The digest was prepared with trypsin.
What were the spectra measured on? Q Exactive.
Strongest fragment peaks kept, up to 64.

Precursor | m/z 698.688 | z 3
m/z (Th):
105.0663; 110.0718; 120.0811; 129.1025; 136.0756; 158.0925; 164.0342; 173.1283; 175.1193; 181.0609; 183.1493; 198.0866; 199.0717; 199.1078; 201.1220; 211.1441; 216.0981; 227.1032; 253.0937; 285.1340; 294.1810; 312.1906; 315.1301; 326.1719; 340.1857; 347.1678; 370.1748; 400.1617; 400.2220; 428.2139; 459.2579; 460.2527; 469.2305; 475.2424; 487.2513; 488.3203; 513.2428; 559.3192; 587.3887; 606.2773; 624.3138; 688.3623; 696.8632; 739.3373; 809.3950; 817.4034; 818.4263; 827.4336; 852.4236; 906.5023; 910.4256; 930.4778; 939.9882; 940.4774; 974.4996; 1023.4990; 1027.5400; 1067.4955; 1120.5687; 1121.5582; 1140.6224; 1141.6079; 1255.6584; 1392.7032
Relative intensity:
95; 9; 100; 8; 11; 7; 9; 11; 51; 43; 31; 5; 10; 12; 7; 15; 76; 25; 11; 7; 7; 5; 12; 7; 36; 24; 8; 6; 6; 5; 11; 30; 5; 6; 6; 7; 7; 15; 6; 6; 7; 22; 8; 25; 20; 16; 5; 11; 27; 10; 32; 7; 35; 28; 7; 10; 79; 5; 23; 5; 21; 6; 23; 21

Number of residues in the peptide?
The peptide has 18 residues.

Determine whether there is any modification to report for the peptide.
The answer is no.

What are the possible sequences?
SQPELFHDLPLEEVIGDR [very high, 99%]

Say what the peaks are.
175.1193: y(1) +R, 347.1678: y(3) +GD, 460.2527: y(4) +I, 559.3192: y(5) +V, 688.3623: y(6) +E, 817.4034: y(7) +E, 930.4778: y(8) +L, 1027.5400: y(9) +P, 1140.6224: y(10) +L, 1255.6584: y(11) +D, 1392.7032: y(12) +H, 696.8632: y(12)++, 939.9882: y(16)++, 216.0981: b(2) +SQ, 158.0925: y(1)-NH3, 818.4263: y(14)-NH3++, 198.0866: b(2)-H2O, 199.0717: b(2)-NH3, 809.3950: b(14)-NH3++, 183.1493: int LP-CO, 199.1078: int PE-CO, 211.1441: int LP, 227.1032: int PE, 253.0937: int HD, 285.1340: int FH, 326.1719: int DLP, 340.1857: int PEL, 400.1617: int FHD, 469.2305: int PLEE, 487.2513: int PELF, 513.2428: int LFHD, 624.3138: int PELFH, 739.3373: int PELFHD, 110.0718: imm(H), 120.0811: imm(F)

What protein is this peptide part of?
DNA topoisomerase 4 subunit A (parC, Q45066), residues 2 to 19.

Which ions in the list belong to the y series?
y1, y3, y4, y5, y6, y7, y8, y9, y10, y11, y12 and y16.